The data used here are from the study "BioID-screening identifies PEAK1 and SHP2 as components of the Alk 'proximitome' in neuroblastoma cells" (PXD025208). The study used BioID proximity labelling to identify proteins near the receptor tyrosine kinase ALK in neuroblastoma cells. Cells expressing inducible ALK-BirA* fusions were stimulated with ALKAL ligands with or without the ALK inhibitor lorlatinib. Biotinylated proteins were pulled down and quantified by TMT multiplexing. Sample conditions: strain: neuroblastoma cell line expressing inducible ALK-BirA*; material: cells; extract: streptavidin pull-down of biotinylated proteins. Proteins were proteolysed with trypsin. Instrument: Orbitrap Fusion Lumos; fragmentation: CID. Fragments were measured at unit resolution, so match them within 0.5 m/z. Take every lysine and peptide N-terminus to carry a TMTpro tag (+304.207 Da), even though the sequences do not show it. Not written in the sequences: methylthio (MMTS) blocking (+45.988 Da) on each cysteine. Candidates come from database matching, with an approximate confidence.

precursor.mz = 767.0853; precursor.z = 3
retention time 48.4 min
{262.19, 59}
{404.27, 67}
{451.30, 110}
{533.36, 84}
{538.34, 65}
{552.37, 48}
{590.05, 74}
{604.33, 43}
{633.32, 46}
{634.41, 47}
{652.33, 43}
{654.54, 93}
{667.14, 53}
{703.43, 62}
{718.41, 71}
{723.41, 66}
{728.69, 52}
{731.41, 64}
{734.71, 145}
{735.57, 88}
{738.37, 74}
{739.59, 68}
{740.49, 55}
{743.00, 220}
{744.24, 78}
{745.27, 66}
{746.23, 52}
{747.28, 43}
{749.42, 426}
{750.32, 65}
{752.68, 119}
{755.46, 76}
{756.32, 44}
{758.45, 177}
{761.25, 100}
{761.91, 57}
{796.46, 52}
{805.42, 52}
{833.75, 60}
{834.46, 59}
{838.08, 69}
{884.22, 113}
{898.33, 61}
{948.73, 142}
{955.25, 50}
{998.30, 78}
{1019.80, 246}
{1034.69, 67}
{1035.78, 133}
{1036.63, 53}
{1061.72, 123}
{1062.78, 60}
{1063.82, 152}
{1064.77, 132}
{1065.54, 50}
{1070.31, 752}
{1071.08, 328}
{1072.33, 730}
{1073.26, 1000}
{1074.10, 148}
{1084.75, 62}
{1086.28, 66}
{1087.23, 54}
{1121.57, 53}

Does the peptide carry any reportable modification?
None to report.

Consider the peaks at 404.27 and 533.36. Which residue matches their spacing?
It works out to 129.09, which fits glutamate (E) (residue mass 129.04).

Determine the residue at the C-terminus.
Arginine [R].

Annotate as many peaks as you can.
262.19 -> y2; 633.32 -> y5; 654.54 -> y8++; 884.22 -> y12++; 948.73 -> y13++; 404.27 -> b1; 533.36 -> b2; 634.41 -> b3; 1121.57 -> b7; 955.25 -> b11++; 1019.80 -> b12++; 761.25 -> precursor-H2O+++

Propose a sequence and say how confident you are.
1. VETQTEELKQNESR | firm, 99%

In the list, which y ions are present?
y2, y5, y8, y12 and y13.

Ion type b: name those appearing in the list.
b1, b2, b3, b7, b11 and b12.

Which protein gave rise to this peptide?
Nipped-B-like protein (NIPBL, Q6KC79), residues 644 to 657.